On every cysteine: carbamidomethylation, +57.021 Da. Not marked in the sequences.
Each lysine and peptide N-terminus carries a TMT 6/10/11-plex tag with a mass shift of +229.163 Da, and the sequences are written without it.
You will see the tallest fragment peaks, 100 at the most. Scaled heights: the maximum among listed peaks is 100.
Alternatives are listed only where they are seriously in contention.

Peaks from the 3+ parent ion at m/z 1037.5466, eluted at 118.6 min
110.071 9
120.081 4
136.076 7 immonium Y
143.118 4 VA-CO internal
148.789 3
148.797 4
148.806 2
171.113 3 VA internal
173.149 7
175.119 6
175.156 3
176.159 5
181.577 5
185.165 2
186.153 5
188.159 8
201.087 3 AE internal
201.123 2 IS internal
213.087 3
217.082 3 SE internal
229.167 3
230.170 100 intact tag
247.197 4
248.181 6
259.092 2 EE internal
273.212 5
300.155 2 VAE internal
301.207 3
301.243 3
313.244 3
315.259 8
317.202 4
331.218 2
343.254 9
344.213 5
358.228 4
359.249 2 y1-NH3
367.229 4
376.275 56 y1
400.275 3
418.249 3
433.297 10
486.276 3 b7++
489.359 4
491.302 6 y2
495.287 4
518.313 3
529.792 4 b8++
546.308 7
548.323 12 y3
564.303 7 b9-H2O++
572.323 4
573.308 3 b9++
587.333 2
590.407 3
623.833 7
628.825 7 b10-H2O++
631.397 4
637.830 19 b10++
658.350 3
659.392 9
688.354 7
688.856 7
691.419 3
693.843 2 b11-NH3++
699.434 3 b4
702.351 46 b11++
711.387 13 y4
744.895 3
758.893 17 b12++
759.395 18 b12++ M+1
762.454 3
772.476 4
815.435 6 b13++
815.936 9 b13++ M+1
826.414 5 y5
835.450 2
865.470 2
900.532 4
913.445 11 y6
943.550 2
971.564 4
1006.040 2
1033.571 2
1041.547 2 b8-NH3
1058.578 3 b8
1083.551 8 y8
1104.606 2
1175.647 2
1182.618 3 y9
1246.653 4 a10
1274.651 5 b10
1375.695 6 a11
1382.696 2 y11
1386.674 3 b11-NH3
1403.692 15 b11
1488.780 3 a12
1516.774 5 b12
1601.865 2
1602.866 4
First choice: RLAENSASSEELLVAEVGISDYGDK (0.98)
Mods: only the fixed ones
Elemental formula: C128[13C]8H222N32[15N]2O48
Error: -0.2 ppm
Explained intensity: 63%
Cleavages seen: 17 of 24
Protein: Endoplasmic reticulum resident protein 29 (Erp29, P57759)
Organism: Mus musculus
Measured neutral mass: 3109.618 Da
Residues whose order the peaks leave open: R1-E4, N5-A7, A15-E16, G18-I19

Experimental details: Taxon: Mus musculus. Sample conditions: strain: C57BL/6J background; material: hippocampus; time: postnatal day 20; extract: total proteome (phospho-enrichment flow-through), high-pH reversed-phase fraction; tmt mix: 5 control and 5 Ndr1/2 double knockout hippocampi; fraction: high-pH fraction 4. Proteins were cut into peptides with trypsin. Peptides were fragmented with HCD and the spectra were recorded on Orbitrap Eclipse.